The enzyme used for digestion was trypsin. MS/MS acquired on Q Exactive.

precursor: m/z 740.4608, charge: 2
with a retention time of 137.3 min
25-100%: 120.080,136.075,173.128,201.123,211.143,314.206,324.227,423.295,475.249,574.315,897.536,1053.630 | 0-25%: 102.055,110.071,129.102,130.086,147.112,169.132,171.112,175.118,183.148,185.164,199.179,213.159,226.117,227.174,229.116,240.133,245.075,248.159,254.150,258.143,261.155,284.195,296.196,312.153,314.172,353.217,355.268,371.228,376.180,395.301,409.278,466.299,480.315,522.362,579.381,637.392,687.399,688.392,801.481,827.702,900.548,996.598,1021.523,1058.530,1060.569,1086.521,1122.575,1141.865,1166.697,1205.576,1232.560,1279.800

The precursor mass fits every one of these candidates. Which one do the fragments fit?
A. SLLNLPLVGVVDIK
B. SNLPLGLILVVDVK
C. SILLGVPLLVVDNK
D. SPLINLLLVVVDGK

Answer: C
Matched b and y ions by option: 5 for A, 1 for B, 13 for C and 1 for D.

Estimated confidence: almost certain, 99%
Explained peaks: 147.112 [y(1)] | 261.155 [y(2)] | 376.180 [y(3)] | 475.249 [y(4)] | 574.315 [y(5)] | 687.399 [y(6)] | 897.536 [y(8)] | 996.598 [y(9)] | 1053.630 [y(10)] | 1166.697 [y(11)] | 1279.800 [y(12)] | 201.123 [b(2)] | 314.206 [b(3)] | 129.102 [y(1)-H2O] | 130.086 [y(1)-NH3] | 296.196 [b(3)-H2O] | 409.278 [b(4)-H2O] | 466.299 [b(5)-H2O] | 173.128 [a(2)] | 171.112 [int. LG] | 183.148 [int. PL-CO] | 185.164 [int. LV-CO] | 199.179 [int. IL-CO] | 211.143 [int. PL] | 213.159 [int. LV] | 227.174 [int. IL] | 254.150 [int. GVP] | 284.195 [int. LLG] | 324.227 [int. PLL] | 423.295 [int. VPLL] | 522.362 [int. PLLVV] | 637.392 [int. PLLVVD]